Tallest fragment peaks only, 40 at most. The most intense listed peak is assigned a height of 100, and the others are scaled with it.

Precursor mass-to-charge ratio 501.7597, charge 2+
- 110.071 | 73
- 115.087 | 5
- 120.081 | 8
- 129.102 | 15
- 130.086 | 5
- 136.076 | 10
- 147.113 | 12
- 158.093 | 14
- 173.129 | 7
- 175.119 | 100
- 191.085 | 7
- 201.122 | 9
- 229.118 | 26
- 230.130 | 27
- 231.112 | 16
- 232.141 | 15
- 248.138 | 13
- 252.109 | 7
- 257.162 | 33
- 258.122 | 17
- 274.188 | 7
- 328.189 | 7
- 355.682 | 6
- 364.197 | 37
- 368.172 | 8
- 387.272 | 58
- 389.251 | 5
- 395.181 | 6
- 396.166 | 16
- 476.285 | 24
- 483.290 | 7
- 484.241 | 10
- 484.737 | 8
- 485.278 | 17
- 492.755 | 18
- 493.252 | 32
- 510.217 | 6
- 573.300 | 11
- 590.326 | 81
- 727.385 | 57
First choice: QFHNSTIR
ID confidence: 99%
Modified residues: none
Theoretical neutral mass: 1001.5043 Da
Precursor error: +0.6 ppm
Share of listed intensity explained: 66%
Bond coverage: 5 of 7
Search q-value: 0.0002
Observed mass: 1001.505 Da
Ion assignments: {"110.071": "H immonium", "120.081": "F immonium", "158.093": "y(1)-17", "175.119": "y(1)", "230.130": "y(4)-17^2", "248.138": "a(2)", "252.109": "int(HN)", "258.122": "b(2)-18", "355.682": "y(6)-17^2", "364.197": "y(6)^2", "389.251": "y(3)", "395.181": "b(3)-18", "396.166": "b(3)-17", "476.285": "y(4)", "492.755": "prec-18^2", "493.252": "prec-17^2", "573.300": "y(5)-17", "590.326": "y(5)", "727.385": "y(6)"}

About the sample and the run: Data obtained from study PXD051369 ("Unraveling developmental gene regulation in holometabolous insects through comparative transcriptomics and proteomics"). Sampled organism(s): Bombyx mori. The sample: material: whole animal; time: egg, freshly laid (white); stage: egg. The proteins had been digested by trypsin. MS/MS on Orbitrap Exploris 480, fragmentation by HCD.